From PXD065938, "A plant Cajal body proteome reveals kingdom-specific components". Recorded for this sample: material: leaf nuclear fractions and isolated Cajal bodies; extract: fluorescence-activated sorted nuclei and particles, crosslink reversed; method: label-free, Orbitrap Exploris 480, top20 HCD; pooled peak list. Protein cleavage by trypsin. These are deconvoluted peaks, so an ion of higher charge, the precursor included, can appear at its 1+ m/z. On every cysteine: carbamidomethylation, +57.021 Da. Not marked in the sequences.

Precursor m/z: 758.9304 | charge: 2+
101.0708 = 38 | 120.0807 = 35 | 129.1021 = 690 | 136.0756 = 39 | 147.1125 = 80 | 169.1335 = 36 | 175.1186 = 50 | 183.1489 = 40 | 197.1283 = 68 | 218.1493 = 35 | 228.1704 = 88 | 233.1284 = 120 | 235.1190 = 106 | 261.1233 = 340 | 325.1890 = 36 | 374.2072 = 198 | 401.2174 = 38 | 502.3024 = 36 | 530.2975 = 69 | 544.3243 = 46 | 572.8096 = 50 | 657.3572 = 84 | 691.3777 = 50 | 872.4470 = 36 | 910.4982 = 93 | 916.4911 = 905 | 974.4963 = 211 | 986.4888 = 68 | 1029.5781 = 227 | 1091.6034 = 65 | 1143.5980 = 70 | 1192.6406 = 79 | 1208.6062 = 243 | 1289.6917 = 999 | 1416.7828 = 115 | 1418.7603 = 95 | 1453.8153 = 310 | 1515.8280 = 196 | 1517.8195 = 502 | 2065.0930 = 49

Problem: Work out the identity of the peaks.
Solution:
ion	m/z
y11	1289.6917
y8	916.4911
y1-H2O	129.1021
y9	1029.5781
PYL internal	374.2072
b2	228.1704
y1	147.1125
y10	1192.6406
y6	691.3777
Y immonium	136.0756
y7-H2O 2+	401.2174
Q immonium	101.0708
KPYL internal	502.3024

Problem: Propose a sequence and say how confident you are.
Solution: VKPYLPQICGTIK
Est. probability: 99%

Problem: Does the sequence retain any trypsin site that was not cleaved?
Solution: Count: 0.

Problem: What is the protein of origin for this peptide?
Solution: Splicing factor 3B subunit 1 (LOC104224074, A0A1U7WH24, Nicotiana sylvestris), residues 879 to 891; the same sequence is also encoded elsewhere (other genes: 1).